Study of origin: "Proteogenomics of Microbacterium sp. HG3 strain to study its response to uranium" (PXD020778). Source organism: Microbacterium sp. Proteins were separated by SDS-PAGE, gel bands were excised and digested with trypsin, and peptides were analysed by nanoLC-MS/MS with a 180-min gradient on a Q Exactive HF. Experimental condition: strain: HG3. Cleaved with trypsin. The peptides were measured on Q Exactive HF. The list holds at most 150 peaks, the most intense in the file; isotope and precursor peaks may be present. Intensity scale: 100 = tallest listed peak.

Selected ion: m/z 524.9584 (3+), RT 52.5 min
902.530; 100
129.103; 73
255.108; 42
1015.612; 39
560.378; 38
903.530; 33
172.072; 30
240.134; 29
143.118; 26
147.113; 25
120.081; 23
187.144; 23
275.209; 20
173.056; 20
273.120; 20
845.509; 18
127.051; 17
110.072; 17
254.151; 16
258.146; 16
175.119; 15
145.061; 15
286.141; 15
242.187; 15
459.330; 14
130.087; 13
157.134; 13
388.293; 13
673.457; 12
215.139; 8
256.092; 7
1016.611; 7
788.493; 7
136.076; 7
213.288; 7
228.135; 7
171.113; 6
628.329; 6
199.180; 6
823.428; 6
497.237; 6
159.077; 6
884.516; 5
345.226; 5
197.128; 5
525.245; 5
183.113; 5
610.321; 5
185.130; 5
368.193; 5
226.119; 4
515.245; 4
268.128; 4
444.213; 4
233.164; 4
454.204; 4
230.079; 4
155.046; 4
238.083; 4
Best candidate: DGINGTLGGDITALKK
Probability correct: 99%
Mods: none
Elemental formula: C67H117N19O24
Monoisotopic mass: 1571.8519 Da
Intensity explained: 77%
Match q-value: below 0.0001
Precursor neutral mass: 1571.853 Da
Residues whose order the peaks leave open: D1-G2, N4-T6
Annotated peaks:
m/z 129.103: y1-H2O
m/z 130.087: y1-NH3
m/z 143.118: int GI-CO
m/z 145.061: a2
m/z 147.113: y1
m/z 155.046: b2-H2O
m/z 157.134: int AL-CO
m/z 159.077: int GT
m/z 171.113: int GI
m/z 172.072: int NG
m/z 173.056: b2
m/z 185.130: int AL
m/z 187.144: int TL-CO
m/z 197.128: int TL-H2O
m/z 215.139: int TL
m/z 228.135: int IN
m/z 230.079: int GGD
m/z 242.187: int LK
m/z 255.108: int NGT-H2O
m/z 258.146: a3
m/z 268.128: b3-H2O
m/z 273.120: int NGT
m/z 275.209: y2
m/z 286.141: b3
m/z 388.293: y3
m/z 459.330: y4
m/z 560.378: y5
m/z 673.457: y6
m/z 788.493: y7
m/z 845.509: y8
m/z 884.516: y9-H2O
m/z 902.530: y9
m/z 903.530: y9 isotope
m/z 1015.612: y10
m/z 1016.611: y10 isotope